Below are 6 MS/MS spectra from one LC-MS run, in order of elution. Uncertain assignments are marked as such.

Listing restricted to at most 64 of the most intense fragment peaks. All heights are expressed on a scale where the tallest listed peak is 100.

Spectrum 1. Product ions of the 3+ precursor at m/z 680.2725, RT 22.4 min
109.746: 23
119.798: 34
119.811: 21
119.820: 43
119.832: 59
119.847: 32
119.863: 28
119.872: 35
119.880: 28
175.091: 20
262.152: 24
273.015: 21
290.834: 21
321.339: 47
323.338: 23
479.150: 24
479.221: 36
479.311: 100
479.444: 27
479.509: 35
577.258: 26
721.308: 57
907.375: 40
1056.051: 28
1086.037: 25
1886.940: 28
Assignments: 577.258 (y5), 721.308 (y7), 907.375 (y9)
Proposed peptide: GDVEGSQSQDEGEGSGESER [0.60]

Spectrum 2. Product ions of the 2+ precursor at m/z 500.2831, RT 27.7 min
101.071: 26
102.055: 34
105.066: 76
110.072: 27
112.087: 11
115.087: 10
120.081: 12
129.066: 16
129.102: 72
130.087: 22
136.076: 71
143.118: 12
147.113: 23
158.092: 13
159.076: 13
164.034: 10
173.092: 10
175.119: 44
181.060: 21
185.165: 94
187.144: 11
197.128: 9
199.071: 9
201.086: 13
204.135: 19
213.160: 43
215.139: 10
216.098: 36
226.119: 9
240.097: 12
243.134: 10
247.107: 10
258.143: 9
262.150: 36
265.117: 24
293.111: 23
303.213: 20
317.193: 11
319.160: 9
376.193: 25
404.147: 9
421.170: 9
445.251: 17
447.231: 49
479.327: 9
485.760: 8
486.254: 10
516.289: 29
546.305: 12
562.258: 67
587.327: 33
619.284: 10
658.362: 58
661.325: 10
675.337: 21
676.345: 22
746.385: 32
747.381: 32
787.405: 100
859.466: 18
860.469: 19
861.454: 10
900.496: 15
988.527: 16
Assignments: 101.071 (immonium Q), 102.055 (immonium E), 112.087 (immonium R-NH3), 158.092 (y1-NH3), 175.119 (y1), 185.165 (a2), 213.160 (b2), 317.193 (y3), 445.251 (y4), 516.289 (y5), 587.327 (y6), 658.362 (y7), 787.405 (y8), 900.496 (y9)
Proposed peptide: VLEAAAQAAR [0.99]
Precursor mass error: +0.8 ppm | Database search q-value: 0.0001

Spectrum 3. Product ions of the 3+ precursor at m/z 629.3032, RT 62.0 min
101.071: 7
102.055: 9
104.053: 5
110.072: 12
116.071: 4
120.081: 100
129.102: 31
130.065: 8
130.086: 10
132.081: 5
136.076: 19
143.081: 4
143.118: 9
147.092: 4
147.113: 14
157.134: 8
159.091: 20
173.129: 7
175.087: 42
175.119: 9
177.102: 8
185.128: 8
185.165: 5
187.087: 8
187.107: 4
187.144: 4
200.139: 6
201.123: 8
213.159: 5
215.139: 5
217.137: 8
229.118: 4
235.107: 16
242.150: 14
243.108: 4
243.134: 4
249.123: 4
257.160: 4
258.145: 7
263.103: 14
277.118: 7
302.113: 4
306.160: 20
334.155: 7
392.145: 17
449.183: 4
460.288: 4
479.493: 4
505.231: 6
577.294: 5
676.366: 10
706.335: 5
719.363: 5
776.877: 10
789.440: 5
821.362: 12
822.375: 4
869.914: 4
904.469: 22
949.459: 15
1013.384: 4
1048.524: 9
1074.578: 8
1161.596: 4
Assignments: 101.071 (immonium Q), 102.055 (immonium E), 120.081 (immonium F), 129.102 (y1-H2O), 130.086 (y1-NH3), 147.113 (y1), 159.091 (immonium W), 257.160 (y2-H2O), 258.145 (y2-NH3), 306.160 (a2), 334.155 (b2), 392.145 (int DFE), 449.183 (b3), 505.231 (int DFEL), 577.294 (y5), 706.335 (y6), 719.363 (y12²⁺), 776.877 (y13²⁺), 821.362 (y7), 869.914 (y14²⁺), 949.459 (y8), 1048.524 (y9), 1161.596 (y10)
Proposed peptide: FWDFELVKDENSTQK [0.99]
Precursor mass error: -0.9 ppm | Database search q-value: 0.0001
Probable second peptide in the scan: LAGLDITDATLR (2+), giving 175.119 (y1), 185.128 (b2), 242.150 (b3), 460.288 (y4), 676.366 (y6), 789.440 (y7), 904.469 (y8), 1074.578 (y10)

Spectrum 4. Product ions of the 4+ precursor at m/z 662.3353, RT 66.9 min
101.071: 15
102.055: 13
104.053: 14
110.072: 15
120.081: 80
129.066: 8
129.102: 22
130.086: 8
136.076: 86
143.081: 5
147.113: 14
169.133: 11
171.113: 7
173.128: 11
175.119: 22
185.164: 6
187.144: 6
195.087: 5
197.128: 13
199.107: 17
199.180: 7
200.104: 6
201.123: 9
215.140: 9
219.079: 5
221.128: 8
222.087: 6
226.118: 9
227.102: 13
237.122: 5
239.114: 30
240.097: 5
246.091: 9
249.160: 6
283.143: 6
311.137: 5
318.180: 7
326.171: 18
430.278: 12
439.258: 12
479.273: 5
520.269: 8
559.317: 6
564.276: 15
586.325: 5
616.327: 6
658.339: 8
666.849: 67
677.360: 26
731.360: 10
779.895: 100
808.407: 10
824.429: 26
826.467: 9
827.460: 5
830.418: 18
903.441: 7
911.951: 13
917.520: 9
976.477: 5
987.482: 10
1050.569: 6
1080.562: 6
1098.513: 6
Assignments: 102.055 (immonium E), 110.072 (immonium H), 120.081 (immonium F), 136.076 (immonium Y), 143.081 (int AA), 169.133 (int PV-CO), 171.113 (int TP-CO), 175.119 (y1), 197.128 (int PV), 199.107 (int TP), 227.102 (int PE), 239.114 (b2), 283.143 (int FY-CO), 311.137 (int FY), 326.171 (int PVE), 430.278 (y4), 439.258 (int PVEI), 520.269 (y13³⁺), 559.317 (y5), 564.276 (b5), 586.325 (int PVEIF), 658.339 (y11-NH3²⁺), 666.849 (y11²⁺), 677.360 (b6), 779.895 (y13²⁺), 824.429 (b7), 830.418 (y14²⁺), 903.441 (y15-NH3²⁺), 911.951 (y15²⁺), 976.477 (y16-H2O²⁺)
Proposed peptide: THPVEIFYTPEPERDYLEAAIR [0.99]
Precursor mass error: -0.2 ppm | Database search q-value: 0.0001

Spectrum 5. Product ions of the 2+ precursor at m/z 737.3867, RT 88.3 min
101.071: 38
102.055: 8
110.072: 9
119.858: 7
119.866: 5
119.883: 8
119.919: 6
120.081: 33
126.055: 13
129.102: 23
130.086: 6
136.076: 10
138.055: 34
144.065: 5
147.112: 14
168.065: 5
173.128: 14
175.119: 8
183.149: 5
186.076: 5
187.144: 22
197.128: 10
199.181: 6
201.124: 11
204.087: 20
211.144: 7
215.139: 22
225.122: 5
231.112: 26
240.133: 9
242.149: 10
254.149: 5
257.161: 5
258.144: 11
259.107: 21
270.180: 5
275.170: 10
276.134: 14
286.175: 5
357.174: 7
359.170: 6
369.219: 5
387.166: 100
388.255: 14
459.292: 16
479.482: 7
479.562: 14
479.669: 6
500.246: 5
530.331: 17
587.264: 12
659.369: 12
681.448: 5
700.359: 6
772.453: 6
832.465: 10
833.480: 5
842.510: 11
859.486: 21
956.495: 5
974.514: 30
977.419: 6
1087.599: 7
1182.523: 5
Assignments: 101.071 (immonium Q), 102.055 (immonium E), 120.081 (immonium F), 129.102 (y1-H2O), 130.086 (y1-NH3), 147.112 (y1), 173.128 (int SL-CO), 201.124 (int SL), 231.112 (a2), 242.149 (int QL), 257.161 (y2-H2O), 258.144 (y2-NH3), 259.107 (b2), 275.170 (y2), 276.134 (int FQ), 357.174 (int QLD), 359.170 (a3), 387.166 (b3), 388.255 (y3), 459.292 (y4), 500.246 (b4), 530.331 (y5), 659.369 (y6), 772.453 (y7), 859.486 (y8), 956.495 (y9-H2O), 974.514 (y9), 1087.599 (y10)
Proposed peptide: [-17.0265]-QFQLDSLEAALQK [0.99]
Precursor mass error: +5.2 ppm | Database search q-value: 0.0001

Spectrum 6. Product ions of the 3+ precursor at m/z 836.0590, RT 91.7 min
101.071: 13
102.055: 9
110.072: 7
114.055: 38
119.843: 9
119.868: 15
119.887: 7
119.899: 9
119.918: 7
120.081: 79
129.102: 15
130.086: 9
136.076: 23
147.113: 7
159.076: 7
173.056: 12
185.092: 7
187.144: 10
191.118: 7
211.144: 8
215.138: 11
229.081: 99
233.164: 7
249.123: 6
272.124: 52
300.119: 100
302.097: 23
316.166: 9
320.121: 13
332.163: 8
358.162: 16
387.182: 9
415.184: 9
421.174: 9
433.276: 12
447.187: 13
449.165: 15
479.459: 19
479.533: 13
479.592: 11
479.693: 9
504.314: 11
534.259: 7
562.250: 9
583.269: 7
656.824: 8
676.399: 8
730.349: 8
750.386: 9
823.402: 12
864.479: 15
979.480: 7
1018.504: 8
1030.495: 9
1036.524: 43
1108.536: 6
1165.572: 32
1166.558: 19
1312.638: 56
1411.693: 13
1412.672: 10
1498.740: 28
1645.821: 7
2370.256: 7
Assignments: 102.055 (immonium E), 114.055 (b1), 120.081 (immonium F), 129.102 (y1-H2O), 130.086 (y1-NH3), 147.113 (y1), 159.076 (int GT), 173.056 (int GD), 229.081 (b2), 272.124 (a3), 300.119 (b3), 302.097 (int GDE), 320.121 (int FGD), 358.162 (int DEL), 415.184 (int GDEL), 433.276 (y4), 447.187 (b4), 449.165 (int FGDE), 504.314 (y5), 656.824 (y13²⁺), 676.399 (y7), 823.402 (y16²⁺), 864.479 (y9), 1030.495 (y20²⁺), 1036.524 (y11), 1165.572 (y12), 1312.638 (y13), 1411.693 (y14), 1498.740 (y15), 1645.821 (y16)
Proposed peptide: [+42.0106]-ADAFGDELFSVFEGDSTTAAGTKK [0.99]
Precursor mass error: +0.2 ppm | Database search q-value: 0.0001

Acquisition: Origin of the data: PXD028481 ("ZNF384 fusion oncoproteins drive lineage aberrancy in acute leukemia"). The biological material was derived from Homo sapiens. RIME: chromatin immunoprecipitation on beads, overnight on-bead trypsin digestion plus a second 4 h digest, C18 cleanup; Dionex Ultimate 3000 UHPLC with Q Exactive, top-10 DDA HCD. The peptides come from proteins digested with trypsin. Measured on Q Exactive (HCD).